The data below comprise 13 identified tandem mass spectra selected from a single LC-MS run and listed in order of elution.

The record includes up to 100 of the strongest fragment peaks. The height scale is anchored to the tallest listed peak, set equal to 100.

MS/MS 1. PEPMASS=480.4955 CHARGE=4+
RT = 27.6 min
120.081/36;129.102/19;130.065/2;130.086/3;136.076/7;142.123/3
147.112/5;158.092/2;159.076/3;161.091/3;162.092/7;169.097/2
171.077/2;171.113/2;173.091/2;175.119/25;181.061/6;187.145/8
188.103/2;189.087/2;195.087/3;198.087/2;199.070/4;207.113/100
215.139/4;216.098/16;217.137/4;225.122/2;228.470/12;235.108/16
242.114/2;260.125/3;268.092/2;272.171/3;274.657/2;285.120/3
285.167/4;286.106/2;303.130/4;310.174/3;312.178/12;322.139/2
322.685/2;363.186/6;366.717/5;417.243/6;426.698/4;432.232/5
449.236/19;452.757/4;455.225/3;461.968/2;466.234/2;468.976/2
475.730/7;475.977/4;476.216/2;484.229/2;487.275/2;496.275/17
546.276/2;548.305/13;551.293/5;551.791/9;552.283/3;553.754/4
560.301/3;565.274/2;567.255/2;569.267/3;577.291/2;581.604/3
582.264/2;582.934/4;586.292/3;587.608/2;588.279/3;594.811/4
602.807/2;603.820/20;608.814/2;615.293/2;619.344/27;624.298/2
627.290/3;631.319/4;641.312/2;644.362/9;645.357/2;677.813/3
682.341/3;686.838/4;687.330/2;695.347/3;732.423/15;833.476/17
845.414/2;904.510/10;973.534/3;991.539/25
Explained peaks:
y1	147.112
y3	363.186
y6	644.362
y6(2+)	322.685
y11(2+)	602.807
y12(2+)	631.319
y13(2+)	695.347
b2	215.139
b13(2+)	686.838
y1-H2O	129.102
y1-NH3	130.086
y3-H2O(2+)	173.091
b6-NH3	641.312
b11-H2O(2+)	565.274
a2	187.145
Hits:
#1 LTSDIQGHASHQPAISEK (highly likely, 90%)
PTMs: none
Order taken from the database: L1-T2, S3-I5, H8-Q12, A14-I15, S16-E17
Probable co-eluting peptide: SFSQSATLAVHHR (3+), giving y1 175.119, b2 235.108, y2 312.178, b3 322.139, y3 449.236, y4 548.305, y5 619.344, y6 732.423, y7 833.476, y8 904.510, y9 991.539

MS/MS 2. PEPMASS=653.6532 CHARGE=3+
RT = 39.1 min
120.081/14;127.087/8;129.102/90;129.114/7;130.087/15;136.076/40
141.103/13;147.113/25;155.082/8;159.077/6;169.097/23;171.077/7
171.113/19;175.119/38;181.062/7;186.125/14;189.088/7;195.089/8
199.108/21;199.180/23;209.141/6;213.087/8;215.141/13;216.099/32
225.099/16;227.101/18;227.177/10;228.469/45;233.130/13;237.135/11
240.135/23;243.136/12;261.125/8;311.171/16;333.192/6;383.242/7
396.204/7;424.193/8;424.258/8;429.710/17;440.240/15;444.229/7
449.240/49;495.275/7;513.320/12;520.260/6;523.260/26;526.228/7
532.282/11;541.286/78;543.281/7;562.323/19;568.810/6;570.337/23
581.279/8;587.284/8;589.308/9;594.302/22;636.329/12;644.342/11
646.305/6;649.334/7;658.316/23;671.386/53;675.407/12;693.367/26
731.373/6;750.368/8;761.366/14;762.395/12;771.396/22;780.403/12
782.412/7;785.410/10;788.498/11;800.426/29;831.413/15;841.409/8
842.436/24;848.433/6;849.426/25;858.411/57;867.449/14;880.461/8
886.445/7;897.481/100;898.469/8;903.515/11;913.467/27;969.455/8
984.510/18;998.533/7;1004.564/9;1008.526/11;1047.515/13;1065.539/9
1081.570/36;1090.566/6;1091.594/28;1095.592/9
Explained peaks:
y1	147.113
y2	333.192
y6	761.366
y7	858.411
y7(2+)	429.710
b2	243.136
b7	785.410
b8	886.445
y1-H2O	129.102
y1-NH3	130.087
y3-NH3	444.229
y8-NH3	969.455
a2	215.141
Hits:
#1 IEKEDGLTSQPGNEQWK (highly likely, 90%)
PTMs: none
Order taken from the database: I1-E2, K3-L7, S9-Q10, G12-Q15

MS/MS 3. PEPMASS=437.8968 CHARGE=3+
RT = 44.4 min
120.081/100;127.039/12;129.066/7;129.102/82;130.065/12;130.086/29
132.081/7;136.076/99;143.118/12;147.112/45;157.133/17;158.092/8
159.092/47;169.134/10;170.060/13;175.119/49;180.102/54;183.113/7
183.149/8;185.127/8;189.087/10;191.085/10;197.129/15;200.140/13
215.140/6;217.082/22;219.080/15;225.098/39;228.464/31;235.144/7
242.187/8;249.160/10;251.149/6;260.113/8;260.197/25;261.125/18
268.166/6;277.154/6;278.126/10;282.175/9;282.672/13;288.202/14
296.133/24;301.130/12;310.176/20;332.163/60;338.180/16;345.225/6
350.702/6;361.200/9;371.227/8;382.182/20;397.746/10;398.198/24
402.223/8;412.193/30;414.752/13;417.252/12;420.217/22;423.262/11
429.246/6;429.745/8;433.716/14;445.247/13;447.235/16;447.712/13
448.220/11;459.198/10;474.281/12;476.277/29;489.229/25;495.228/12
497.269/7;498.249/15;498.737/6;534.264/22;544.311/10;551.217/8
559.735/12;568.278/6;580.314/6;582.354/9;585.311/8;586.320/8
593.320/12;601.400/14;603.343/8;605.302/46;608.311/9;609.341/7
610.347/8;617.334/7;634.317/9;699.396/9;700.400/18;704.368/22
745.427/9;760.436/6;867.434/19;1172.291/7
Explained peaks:
y1	147.112
y2	310.176
y3	447.235
y4	534.264
y5	605.302
y6	704.368
y7	867.434
b2	261.125
b3	332.163
b4	445.247
b5	608.311
y1-H2O	129.102
y1-NH3	130.086
b2-CH4SO	197.129
b3-CH4SO	268.166
b5-CH4SO	544.311
a4	417.252
a5	580.314
internal ASH-H2O	278.126
internal ASH	296.133
internal ASHY	459.198
internal M[Oxidation]ALY	495.228
imm. Y	136.076
Hits:
#1 LM[Oxidation]ALYVASHYK (almost certain, 99%)
PTMs: oxidation on M2
Order taken from the database: L1-M2

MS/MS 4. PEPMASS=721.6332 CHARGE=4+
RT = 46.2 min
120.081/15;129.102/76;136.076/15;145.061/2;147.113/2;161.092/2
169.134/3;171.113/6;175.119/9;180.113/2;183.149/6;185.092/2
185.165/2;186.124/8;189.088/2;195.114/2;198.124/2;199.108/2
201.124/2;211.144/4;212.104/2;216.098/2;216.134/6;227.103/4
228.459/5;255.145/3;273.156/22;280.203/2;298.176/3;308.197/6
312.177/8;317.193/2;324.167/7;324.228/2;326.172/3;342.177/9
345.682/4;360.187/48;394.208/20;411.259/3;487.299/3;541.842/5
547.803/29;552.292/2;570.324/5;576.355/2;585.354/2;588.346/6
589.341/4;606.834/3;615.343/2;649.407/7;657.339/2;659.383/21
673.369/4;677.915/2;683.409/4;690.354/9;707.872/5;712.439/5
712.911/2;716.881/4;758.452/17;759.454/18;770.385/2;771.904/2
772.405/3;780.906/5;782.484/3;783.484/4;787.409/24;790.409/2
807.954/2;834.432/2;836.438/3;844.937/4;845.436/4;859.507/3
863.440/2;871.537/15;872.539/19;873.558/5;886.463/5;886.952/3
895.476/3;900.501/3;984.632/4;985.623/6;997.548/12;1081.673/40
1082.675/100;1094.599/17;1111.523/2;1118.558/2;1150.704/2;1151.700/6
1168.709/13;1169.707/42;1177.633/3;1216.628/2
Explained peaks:
y1	175.119
y6	690.354
y6(2+)	345.682
y7	787.409
y7(2+)	394.208
y8	900.501
y9	997.548
y10	1094.599
y10(2+)	547.803
b11	1177.633
b13(2+)	673.369
b14(2+)	716.881
b15(2+)	780.906
b16(2+)	844.937
y2-NH3	255.145
y3-NH3	342.177
y7-NH3	770.385
y16-NH3(2+)	845.436
b3-NH3	298.176
b14-H2O(2+)	707.872
b15-H2O(2+)	771.904
b15-NH3(2+)	772.405
b17-H2O(2+)	886.463
b17-NH3(2+)	886.952
internal PPL	308.197
imm. Y	136.076
Hits:
#1 VSKPSQLQAHTPASQQTPPLPPYASPR (highly likely, 90%)
PTMs: none
Order taken from the database: V1-T11, P12-A13, P22-P26
Probable co-eluting peptide: SGKSPILVATAVAAR (2+), giving b2 145.061, b3 273.156, y3 317.193, b4 360.187, y5 487.299, b6 570.324, y6 588.346, y7 659.383, b7 683.409, y8 758.452, y9 871.537, y11 1081.673, y12 1168.709

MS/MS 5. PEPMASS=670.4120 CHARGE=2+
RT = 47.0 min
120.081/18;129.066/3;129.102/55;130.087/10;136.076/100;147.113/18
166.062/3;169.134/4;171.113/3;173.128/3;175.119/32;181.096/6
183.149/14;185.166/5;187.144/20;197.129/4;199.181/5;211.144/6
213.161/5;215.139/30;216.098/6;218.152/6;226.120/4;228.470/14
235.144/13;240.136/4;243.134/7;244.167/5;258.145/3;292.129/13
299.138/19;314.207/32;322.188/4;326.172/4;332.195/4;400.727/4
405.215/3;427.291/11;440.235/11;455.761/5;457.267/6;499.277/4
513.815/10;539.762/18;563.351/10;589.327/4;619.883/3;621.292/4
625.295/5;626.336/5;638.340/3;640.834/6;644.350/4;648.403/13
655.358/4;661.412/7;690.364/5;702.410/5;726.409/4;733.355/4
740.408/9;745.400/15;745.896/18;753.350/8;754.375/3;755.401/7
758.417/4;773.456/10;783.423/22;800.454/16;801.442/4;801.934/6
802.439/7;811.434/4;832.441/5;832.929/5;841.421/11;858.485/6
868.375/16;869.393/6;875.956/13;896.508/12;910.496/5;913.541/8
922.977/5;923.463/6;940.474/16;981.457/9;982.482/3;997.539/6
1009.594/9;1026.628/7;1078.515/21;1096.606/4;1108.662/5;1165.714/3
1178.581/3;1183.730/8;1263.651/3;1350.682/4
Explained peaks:
y1	175.119
y8	800.454
y8(2+)	400.727
y9	913.541
y9(2+)	457.267
y10	1026.628
y10(2+)	513.815
y11(2+)	563.351
y12(2+)	619.883
b2	215.139
b3	314.207
b4	427.291
b11	1009.594
b12	1165.714
y6-NH3	655.358
y7-NH3	726.409
y8-NH3	783.423
y9-NH3	896.508
y11-NH3	1108.662
b2-H2O	197.129
a2	187.144
p-H2O(2+)	661.412
Hits:
#1 TLVLIGAQGVGRR (almost certain, 99%)
PTMs: none
Order taken from the database: G6-G11

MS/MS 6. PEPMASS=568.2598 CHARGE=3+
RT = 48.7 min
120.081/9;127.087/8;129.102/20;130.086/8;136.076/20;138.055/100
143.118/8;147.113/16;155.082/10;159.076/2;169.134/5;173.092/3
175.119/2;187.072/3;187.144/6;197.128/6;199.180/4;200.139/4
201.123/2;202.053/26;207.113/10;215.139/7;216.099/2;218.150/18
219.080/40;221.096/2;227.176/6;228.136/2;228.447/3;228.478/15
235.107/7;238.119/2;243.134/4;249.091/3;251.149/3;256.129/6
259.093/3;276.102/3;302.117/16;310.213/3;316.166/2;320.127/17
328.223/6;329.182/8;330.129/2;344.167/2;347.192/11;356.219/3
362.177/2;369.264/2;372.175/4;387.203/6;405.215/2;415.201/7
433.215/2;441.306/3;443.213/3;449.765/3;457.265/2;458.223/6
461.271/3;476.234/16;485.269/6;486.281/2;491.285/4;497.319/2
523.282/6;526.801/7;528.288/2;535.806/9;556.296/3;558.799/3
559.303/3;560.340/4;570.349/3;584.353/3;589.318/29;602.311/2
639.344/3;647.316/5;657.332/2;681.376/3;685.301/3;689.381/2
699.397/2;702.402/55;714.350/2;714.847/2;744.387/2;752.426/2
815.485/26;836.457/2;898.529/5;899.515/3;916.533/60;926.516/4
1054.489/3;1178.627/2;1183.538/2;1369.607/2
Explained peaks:
y1	147.113
y4	461.271
y5	560.340
y6	689.381
y7	836.457
y8(2+)	476.234
y9	1054.489
y10	1183.538
y12	1369.607
y12(2+)	685.301
b2	235.107
y1-H2O	129.102
y1-NH3	130.086
b3-H2O	316.166
a2	207.113
imm. F	120.081
imm. Y	136.076
Hits:
#1 YAVGEECDFEVGKEK (highly likely, 90%)
PTMs: none
Order taken from the database: Y1-A2, G4-E5, G12-E14
Probable co-eluting peptide: AM[Oxidation]TILLEEAK (2+), giving y2 218.150, b2 219.080, b3 320.127, y3 347.192, b4 433.215, y5 589.318, y6 702.402, y7 815.485, y8 916.533

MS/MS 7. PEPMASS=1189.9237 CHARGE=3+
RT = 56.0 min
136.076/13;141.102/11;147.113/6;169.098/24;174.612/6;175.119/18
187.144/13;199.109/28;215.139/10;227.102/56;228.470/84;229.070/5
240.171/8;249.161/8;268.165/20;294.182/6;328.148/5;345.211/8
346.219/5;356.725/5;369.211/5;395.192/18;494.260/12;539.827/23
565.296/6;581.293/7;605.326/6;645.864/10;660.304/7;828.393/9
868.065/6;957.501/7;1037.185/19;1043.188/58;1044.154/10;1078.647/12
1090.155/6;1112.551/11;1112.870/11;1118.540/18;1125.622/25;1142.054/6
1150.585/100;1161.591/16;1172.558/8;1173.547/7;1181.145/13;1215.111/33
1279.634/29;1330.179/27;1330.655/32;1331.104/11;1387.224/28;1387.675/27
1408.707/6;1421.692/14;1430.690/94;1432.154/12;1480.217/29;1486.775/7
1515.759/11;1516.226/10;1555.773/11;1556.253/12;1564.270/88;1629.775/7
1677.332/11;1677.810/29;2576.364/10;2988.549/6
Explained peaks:
y1	175.119
y9	1078.647
y9(2+)	539.827
y11(2+)	645.864
y17(2+)	957.501
y21(2+)	1150.585
y22(2+)	1215.111
y23(2+)	1279.634
y26(2+)	1430.690
y28(2+)	1515.759
y29(2+)	1564.270
y31(2+)	1677.332
b2	215.139
b28(2+)	1480.217
y21-NH3(2+)	1142.054
y26-H2O(2+)	1421.692
y29-NH3(2+)	1555.773
b3-H2O	294.182
a2	187.144
internal PA-CO	141.102
internal PA	169.098
internal TP	199.109
internal PE	227.102
internal PAV	268.165
internal TPE	328.148
internal PEPA	395.192
internal PEPAV	494.260
internal PEPAVS	581.293
imm. Y	136.076
Hits:
#1 ITPEPAVSNTEEPSTTSTASNYPDVLTRPSLHR (highly likely, 90%)
PTMs: none
Order taken from the database: I1-T2, P3-E4, A6-V7, S8-T10, P13-T16, S17-Y22, P23-D24, V25-R28, P29-H32

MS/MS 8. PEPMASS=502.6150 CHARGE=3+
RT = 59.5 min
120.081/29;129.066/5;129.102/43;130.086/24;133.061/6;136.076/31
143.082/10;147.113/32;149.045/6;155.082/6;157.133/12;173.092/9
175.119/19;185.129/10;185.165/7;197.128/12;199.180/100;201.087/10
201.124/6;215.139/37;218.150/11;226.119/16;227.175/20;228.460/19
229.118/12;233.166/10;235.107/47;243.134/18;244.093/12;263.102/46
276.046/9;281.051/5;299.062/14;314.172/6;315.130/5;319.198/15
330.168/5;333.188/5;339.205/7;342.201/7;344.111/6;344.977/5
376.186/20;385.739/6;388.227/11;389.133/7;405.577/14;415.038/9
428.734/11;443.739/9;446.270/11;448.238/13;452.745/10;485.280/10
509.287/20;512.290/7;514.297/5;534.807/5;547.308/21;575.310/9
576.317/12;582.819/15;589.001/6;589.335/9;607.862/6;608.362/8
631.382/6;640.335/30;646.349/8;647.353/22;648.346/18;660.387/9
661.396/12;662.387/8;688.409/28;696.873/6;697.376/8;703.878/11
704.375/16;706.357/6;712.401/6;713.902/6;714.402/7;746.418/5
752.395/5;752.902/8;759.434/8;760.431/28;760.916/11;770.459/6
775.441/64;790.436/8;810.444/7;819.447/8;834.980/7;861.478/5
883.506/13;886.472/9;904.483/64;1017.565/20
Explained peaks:
y1	175.119
y5	631.382
y6	688.409
y7	775.441
y7(2+)	388.227
y8	904.483
y8(2+)	452.745
y9	1017.565
y9(2+)	509.287
y10(2+)	582.819
y11(2+)	640.335
y12(2+)	696.873
b2	227.175
b3	342.201
y4-H2O	485.280
y8-H2O	886.472
y8-H2O(2+)	443.739
a2	199.180
internal LES	330.168
internal IDF	376.186
imm. F	120.081
y12(2+) isotope	697.376
Hits:
#1 LIDFLESGKTNLR (almost certain, 99%)
PTMs: none
Order taken from the database: K9-L12

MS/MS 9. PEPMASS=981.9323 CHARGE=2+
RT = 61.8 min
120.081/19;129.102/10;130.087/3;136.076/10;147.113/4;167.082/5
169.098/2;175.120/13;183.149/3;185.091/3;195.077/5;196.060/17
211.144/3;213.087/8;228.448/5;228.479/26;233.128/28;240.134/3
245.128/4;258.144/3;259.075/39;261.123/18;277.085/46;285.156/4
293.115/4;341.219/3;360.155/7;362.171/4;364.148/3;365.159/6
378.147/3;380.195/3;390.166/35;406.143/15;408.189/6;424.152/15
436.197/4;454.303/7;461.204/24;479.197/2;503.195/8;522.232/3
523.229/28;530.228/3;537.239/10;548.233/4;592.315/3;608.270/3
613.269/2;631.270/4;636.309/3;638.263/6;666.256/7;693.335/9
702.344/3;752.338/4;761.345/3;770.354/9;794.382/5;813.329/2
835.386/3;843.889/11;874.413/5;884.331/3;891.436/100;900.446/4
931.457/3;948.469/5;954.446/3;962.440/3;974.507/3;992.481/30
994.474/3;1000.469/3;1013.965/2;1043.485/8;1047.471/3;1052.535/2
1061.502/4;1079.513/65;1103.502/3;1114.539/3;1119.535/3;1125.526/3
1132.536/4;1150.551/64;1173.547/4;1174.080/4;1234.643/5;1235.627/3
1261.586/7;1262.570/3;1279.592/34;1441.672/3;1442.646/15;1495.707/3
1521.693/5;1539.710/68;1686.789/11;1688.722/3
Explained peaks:
y1	175.120
y3	365.159
y4	436.197
y5	523.229
y6	636.309
y7	693.335
y8	794.382
y9	891.436
y10	992.481
y11	1079.513
y12	1150.551
y13	1279.592
y14	1442.646
y15	1539.710
y15(2+)	770.354
y16	1686.789
y16(2+)	843.889
b2	277.085
b3	424.152
y9-NH3	874.413
y11-H2O	1061.502
y12-H2O	1132.536
y13-H2O	1261.586
y13-NH3	1262.570
y15-H2O	1521.693
y15-H2O(2+)	761.345
y16-NH3(2+)	835.386
b2-CH4SO	213.087
b2-H2O	259.075
b3-CH4SO	360.155
b3-H2O	406.143
b4-H2O	503.195
b5-H2O	666.256
internal PY-CO	233.128
internal GIS-H2O	240.134
internal FP	245.128
internal GIS	258.144
internal PY	261.123
internal YE	293.115
internal YEA	364.148
internal PYE	390.166
internal FPY	408.189
internal PYEA	461.204
internal PYEAS	548.233
imm. F	120.081
imm. Y	136.076
Hits:
#1 EM[Oxidation]FPYEASTPTGISASCR (almost certain, 99%)
PTMs: oxidation on M2
Order taken from the database: E1-M2, S16-C17

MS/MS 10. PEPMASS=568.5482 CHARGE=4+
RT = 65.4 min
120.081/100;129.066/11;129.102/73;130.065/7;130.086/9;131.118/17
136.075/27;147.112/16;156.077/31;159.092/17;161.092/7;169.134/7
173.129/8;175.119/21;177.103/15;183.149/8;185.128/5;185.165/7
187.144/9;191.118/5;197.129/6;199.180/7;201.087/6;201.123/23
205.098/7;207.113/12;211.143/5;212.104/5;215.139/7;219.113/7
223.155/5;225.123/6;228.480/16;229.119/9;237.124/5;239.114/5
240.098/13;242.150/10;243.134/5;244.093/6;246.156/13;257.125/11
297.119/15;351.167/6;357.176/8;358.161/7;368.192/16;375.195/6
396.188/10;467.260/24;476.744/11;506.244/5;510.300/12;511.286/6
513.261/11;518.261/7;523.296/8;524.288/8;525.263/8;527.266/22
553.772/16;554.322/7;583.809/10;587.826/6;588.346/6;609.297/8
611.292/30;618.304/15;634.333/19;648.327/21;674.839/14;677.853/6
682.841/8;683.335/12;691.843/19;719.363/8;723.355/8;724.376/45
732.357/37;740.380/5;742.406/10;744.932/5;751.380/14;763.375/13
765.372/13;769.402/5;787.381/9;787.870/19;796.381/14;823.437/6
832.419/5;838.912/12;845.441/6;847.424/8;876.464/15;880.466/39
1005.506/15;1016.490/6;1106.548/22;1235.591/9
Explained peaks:
y1	156.077
y2	257.125
y2(2+)	129.066
y4	467.260
y12(2+)	724.376
b8(2+)	476.744
b9(2+)	527.266
b10(2+)	583.809
b11(2+)	648.327
b12(2+)	691.843
b13(2+)	765.372
b14(2+)	838.912
y2-H2O	239.114
b9-H2O(2+)	518.261
b12-H2O(2+)	682.841
b12-NH3(2+)	683.335
imm. F	120.081
Hits:
#1 RPRPEGMQTLESFFKPLTH (almost certain, 99%)
PTMs: none
Order taken from the database: R1-M7, P16-L17

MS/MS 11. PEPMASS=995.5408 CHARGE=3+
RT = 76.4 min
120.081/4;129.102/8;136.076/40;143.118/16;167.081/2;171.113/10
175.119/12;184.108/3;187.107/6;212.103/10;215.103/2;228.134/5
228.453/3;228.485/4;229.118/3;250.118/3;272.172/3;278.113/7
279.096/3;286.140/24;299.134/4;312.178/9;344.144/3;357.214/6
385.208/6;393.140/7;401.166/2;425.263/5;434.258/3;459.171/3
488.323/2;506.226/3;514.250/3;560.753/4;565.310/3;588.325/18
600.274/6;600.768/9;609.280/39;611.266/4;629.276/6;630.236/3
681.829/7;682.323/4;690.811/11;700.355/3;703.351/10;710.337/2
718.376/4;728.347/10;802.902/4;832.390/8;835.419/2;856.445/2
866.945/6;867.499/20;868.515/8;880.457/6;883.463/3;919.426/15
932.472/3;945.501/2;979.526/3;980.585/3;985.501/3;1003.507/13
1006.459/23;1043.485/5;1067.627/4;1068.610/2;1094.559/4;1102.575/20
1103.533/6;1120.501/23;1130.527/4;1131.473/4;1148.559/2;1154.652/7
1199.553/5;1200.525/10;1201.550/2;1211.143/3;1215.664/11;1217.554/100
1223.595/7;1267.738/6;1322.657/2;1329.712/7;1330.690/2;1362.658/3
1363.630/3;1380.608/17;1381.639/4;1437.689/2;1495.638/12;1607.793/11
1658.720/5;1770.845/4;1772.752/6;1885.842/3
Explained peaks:
y8	867.499
y8(2+)	434.258
y9	980.585
y10	1067.627
y11	1154.652
y12	1267.738
b5	565.310
b10	1148.559
b12	1362.658
b12(2+)	681.829
b14(2+)	802.902
y1-H2O	129.102
y2-NH3	187.107
Hits:
#1 ILSHNPETQQVDIEILSSLPALREPGK (highly likely, 90%)
PTMs: none
Order taken from the database: I1-N5, P6-Q10, V11-D12, I13-E14, P20-K27
Probable co-eluting peptide: GLDVEDVKFVINYDYPNSSEDYIHR (3+), giving b2 171.113, y1 175.119, b3 286.140, y2 312.178, b4 385.208, y3 425.263, b5 514.250, y4 588.325, b6 629.276, y5 703.351, b7 728.347, y6 832.390, b8 856.445, y7 919.426, b9 1003.507, y8 1006.459, b10 1102.575, y9 1120.501, b11 1215.664, y10 1217.554, b12 1329.712, y11 1380.608, y12 1495.638, b14 1607.793, y14 1772.752, y15 1885.842

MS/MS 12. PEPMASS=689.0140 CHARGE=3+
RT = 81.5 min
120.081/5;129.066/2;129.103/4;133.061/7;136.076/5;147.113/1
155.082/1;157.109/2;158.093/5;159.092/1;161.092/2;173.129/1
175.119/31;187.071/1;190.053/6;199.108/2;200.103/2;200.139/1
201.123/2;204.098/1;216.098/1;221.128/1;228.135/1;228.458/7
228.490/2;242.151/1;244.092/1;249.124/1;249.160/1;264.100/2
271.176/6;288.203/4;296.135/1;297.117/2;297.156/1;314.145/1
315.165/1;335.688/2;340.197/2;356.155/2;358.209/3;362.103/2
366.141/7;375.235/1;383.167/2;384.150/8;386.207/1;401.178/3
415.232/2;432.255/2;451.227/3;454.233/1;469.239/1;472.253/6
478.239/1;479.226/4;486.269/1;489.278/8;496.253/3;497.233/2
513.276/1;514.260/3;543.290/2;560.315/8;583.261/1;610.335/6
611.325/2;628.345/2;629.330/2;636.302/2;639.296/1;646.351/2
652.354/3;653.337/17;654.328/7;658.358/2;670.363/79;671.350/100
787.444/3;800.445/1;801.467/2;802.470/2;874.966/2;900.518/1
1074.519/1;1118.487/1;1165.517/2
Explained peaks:
y1	175.119
y2	288.203
y3	375.235
y4	489.278
y5	560.315
b3	314.145
y1-H2O	157.109
y1-NH3	158.093
y2-NH3	271.176
y3-NH3	358.209
y4-NH3	472.253
y5-NH3	543.290
y7-H2O	670.363
y7-NH3	671.350
y7-H2O(2+)	335.688
b3-H2O	296.135
b3-NH3	297.117
internal AG	129.066
internal SL-CO	173.129
internal AGA	200.103
internal SL	201.123
internal LAG	242.151
internal NSL-H2O	297.156
internal NSL	315.165
imm. F	120.081
Hits:
#1 QQGFDRNM[Oxidation]LGTLAGANSLR (highly likely, 90%)
PTMs: oxidation on M8
Order taken from the database: Q1-G3, F4-G14

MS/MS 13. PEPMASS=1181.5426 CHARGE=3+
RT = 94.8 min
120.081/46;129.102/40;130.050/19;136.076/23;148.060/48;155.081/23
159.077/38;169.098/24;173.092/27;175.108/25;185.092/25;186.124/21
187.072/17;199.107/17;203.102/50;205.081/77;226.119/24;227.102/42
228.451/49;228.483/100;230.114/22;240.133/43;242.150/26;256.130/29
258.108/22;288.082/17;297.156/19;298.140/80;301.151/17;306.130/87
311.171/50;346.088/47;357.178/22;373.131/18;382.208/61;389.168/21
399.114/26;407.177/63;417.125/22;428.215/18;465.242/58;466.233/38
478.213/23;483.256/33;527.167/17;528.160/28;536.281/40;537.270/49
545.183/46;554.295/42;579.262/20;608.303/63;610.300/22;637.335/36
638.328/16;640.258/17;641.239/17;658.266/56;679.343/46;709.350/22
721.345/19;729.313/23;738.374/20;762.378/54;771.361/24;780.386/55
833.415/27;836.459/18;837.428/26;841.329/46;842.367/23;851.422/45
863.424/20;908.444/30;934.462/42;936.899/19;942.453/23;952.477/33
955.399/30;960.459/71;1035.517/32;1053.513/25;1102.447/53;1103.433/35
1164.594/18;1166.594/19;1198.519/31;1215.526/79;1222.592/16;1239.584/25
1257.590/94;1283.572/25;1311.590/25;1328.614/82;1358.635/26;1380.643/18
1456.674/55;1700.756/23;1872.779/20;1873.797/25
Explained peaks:
y1	148.060
y2	205.081
y3	306.130
y4	407.177
y5	478.213
y6	579.262
y11	960.459
y14	1257.590
y15	1358.635
b3	346.088
b7	841.329
b9	1102.447
b10	1215.526
b11	1328.614
b12	1456.674
b14	1700.756
b16	1872.779
b16(2+)	936.899
y1-H2O	130.050
y2-H2O	187.072
y4-H2O	389.168
y11-H2O	942.453
y14-H2O	1239.584
b11-NH3	1311.590
b14-NH3(2+)	842.367
b24-NH3(2+)	1283.572
internal GAT	230.114
internal APA	240.133
internal LAG	242.150
internal DGD	288.082
internal PEA	298.140
internal AGAT	301.151
internal APAA	311.171
internal GDLA	357.178
internal PAAAA	382.208
internal EDGD	417.125
internal PEAPA	466.233
internal PAAAAT	483.256
internal PEAPAA	537.270
imm. F	120.081
imm. Y	136.076
b16 isotope	1873.797
Hits:
#1 DDDFGKYNFLLQEDGDLAGATPEAPAAAATATTGE (almost certain, 99%)
PTMs: none
Order taken from the database: F4-Y7, N8-F9, E13-D14, G15-D16, L17-A20, P22-A24, P25-A29

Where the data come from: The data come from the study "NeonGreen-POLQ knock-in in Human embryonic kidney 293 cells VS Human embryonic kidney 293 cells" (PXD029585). The sample is from Homo sapiens. Conditions of this sample: strain: HEK-293T; material: nuclear extract; extract: mNeonGreen-Trap immunoprecipitation. Digest: trypsin. Fragmentation was carried out by HCD, with Orbitrap Exploris 480 as the instrument.